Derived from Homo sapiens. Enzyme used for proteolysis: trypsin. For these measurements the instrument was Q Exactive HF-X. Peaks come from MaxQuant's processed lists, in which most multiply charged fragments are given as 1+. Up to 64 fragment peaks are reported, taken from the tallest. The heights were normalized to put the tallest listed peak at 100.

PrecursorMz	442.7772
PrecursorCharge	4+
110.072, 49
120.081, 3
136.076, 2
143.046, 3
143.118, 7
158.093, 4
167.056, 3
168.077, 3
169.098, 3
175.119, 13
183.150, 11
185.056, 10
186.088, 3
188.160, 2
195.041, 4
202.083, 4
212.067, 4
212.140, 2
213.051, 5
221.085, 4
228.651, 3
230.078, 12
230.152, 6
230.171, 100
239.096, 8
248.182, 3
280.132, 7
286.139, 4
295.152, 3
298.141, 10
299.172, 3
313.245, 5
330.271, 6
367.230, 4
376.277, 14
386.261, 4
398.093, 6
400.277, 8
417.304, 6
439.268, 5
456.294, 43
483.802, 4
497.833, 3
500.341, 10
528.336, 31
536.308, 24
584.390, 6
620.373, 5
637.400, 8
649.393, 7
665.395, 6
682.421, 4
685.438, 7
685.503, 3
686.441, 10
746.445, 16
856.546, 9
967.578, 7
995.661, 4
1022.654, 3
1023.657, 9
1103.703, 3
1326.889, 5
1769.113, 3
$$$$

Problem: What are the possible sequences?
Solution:
1) (+229.16)-LGQHK(+229.16)PIC(+57.02)K(+229.16): 99%

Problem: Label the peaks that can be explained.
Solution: imm H (110.07), intact tag (230.17), y1 (376.28), b2 (400.28), a3 (500.34), b3 (528.34), y2 (536.31), a4 (637.40), y3 (649.39), b4 (665.40), y4 (746.45), b5 (1022.65), y5 (1103.70)

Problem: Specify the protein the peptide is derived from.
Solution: Mediator of RNA polymerase II transcription subunit 13-like (MED13L, Q71F56), residues 1450 to 1458.

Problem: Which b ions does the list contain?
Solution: b2, b3, b4 and b5.

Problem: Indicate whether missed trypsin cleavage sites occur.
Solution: Count: 0.